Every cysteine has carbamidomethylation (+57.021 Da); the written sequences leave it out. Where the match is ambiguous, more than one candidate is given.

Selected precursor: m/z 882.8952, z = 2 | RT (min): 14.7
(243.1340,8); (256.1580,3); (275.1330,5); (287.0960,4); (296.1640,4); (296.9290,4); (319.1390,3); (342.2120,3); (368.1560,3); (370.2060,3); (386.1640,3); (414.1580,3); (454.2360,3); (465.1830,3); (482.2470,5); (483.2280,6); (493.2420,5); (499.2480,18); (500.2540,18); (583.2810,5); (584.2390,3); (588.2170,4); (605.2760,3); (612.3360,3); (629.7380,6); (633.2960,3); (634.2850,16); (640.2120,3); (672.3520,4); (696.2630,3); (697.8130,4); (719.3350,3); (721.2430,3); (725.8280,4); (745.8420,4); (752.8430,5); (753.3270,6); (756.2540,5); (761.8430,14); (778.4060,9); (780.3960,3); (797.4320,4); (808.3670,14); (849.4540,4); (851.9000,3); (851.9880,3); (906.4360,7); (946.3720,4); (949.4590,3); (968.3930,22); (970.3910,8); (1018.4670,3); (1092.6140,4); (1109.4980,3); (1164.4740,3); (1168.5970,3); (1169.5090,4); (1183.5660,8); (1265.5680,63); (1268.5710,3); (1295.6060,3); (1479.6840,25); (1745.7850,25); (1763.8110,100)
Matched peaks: 808.3670 y7 | 968.3930 y8 +C | 1265.5680 y11 +PTV | 633.2960 y11^2 | 725.8280 y13^2 +GQ | 243.1340 b2 +IE | 499.2480 b5 +AGQ | 752.8430 y14-NH3^2 | 296.1640 b3-H2O | 778.4060 b8-H2O | 1763.8110 precursor | 500.2540 b5 isotope
First choice: IEAGQPTVCSETCVGR as its M+1 isotope
Assignment confidence: possible, 45%
Alternatives: IEAGQ[+0.9840]PTVCSETCVGR (unlikely, 15%)

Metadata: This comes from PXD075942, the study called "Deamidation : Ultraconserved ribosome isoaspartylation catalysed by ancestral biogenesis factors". The sample was taken from Escherichia coli. Proteins precipitated twice in cold methanol, washed in 80% methanol, reduced with DTT; 100 ng injected on nanoElute 2 with Aurora Elite C18 column (45 min gradient) coupled to timsTOF Pro 2, data-dependent acquisition. Experimental condition: dose: 100 ng injected. Cleaved with trypsin. MS instrument: timsTOF Pro 2.